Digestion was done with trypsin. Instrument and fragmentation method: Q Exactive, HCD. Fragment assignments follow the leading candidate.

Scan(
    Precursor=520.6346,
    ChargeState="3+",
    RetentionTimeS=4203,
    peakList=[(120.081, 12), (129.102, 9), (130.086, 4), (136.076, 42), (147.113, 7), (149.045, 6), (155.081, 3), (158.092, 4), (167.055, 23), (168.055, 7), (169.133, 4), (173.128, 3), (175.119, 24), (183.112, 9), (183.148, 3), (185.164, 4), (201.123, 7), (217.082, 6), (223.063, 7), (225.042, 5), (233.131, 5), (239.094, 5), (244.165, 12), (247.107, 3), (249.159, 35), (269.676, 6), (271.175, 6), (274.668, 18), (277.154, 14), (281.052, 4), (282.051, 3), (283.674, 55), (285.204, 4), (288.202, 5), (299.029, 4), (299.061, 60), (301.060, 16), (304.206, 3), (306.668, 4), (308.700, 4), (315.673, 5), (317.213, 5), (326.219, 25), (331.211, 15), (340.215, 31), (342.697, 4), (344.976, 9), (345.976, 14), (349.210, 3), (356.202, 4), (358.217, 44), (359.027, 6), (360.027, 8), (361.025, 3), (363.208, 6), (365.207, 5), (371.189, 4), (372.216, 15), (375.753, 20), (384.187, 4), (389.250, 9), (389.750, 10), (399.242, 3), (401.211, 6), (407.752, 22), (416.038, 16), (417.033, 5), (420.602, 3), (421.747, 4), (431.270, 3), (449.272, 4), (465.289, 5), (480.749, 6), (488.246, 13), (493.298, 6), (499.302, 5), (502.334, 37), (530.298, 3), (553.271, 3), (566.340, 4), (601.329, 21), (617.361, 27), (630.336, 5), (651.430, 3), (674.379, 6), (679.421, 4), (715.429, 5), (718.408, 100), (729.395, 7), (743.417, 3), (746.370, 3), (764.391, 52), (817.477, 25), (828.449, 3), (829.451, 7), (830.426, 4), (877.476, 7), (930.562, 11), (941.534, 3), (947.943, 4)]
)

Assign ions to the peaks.
y1 +R (175.12) | y2 +L (288.20) | y3 +T (389.25) | y4 +L (502.33) | y5 +D (617.36) | y6 +T (718.41) | y7 +V (817.48) | y8 +L (930.56) | b2 +RK (285.20) | b5 +PTM[Oxidation] (630.34) | b5++ (315.67) | b6 +L (743.42) | b6++ (372.22) | b7++ +V (421.75) | y1-NH3 (158.09) | y2-NH3 (271.18) | y9-H2O++ (530.30) | b4-H2O (465.29) | b5-CH4SO (566.34) | b5-H2O++ (306.67) | b6-CH4SO (679.42) | b6-H2O++ (363.21) | a6 (715.43) | precursor-CH4SO+++ (499.30)

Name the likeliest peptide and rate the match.
- RKPTM[Oxidation]LVTDLTLR, probability 99%

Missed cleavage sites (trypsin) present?
1 altogether: after R1.

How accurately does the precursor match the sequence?
Theoretical m/z 520.6361; mass error -2.9 ppm.

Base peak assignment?
mz=718.408; ion=y6; description=the last 6 residues (TDLTLR), charge 1+